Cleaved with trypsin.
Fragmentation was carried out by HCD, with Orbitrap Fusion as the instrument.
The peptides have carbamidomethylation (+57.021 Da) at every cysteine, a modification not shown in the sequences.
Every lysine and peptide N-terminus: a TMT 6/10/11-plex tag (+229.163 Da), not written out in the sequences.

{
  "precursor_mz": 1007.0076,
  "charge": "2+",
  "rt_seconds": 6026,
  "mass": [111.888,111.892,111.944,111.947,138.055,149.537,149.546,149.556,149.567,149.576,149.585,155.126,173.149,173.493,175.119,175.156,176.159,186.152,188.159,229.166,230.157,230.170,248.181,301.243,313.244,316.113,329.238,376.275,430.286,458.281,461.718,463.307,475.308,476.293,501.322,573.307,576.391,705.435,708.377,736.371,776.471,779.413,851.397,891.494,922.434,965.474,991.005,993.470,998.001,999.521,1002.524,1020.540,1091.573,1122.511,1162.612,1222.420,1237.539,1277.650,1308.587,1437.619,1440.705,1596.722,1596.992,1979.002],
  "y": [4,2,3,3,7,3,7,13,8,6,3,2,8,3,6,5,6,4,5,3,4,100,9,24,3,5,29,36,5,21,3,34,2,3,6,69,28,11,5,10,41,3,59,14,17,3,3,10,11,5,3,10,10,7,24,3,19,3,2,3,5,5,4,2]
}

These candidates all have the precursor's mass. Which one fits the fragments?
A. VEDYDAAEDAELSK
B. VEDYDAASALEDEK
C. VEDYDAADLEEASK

It is A, VEDYDAAEDAELSK. The b and y ions that match come to 22 for A, 13 for B and 14 for C.

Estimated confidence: near certain, 99%
Annotated peaks:
cleaved tag 230.170
b3 573.307
b5 851.397
y5 776.471
y1 376.275
y2 463.307
b1 329.238
y3 576.391
a1 301.243
y9 1162.612
b2 458.281
b9 1237.539
b6 922.434
y6 891.494
y4 705.435
precursor-H2O^2 998.001
y8 1091.573
y7 1020.540
b7 993.470
b4 736.371
b8 1122.511
y11 1440.705
a2 430.286
int. AED 316.113
a4 708.377
y7-H2O 1002.524
y10 1277.650
b11 1437.619
a7 965.474
b10 1308.587